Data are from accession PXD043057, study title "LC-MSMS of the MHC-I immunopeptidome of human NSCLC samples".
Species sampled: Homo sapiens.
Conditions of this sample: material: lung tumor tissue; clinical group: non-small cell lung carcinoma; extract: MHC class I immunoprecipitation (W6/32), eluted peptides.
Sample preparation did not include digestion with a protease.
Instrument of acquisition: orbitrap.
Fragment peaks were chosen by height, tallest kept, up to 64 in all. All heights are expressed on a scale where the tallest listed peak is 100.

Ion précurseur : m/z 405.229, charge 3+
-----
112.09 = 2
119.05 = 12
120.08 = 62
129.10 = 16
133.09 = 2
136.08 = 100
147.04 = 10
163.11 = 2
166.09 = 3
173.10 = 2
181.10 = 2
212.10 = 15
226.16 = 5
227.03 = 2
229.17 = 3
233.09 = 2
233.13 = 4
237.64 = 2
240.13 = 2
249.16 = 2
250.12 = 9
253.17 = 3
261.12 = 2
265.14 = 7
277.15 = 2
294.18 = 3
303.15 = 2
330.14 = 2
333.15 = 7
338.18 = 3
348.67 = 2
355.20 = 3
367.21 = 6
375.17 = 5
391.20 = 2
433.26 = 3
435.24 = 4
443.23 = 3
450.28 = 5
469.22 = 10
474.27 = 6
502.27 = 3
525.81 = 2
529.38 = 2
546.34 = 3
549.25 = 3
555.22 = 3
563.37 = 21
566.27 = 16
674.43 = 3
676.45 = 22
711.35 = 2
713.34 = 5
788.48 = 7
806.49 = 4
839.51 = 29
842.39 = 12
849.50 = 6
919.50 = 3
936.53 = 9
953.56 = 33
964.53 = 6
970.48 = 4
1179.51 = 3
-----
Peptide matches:
1. YPNYLIRKF (99%)
PTMs: none | Molecular formula: C60H88N14O13 | Calculated mass: 1212.6655 Da | Cleavages seen: 8 of 8 | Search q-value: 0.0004 | Precursor neutral mass: 1212.665 Da | Residues the ladder does not order: none
Fragment annotation:
  136.08 Y immonium
  120.08 F immonium
  953.56 y_7
  839.51 y_6
  676.45 y_5
  563.37 y_4
  212.10 internal-PN
  936.53 y_7-NH3
  450.28 y_3
  375.17 b_3
  233.13 a_2
  433.26 y_3-NH3
  294.18 y_2
  546.34 y_4-NH3
  166.09 y_1
  391.20 internal-NYL
  525.81 y_8++
  112.09 R-NH3 immonium
  277.15 y_2-NH3
  261.12 b_2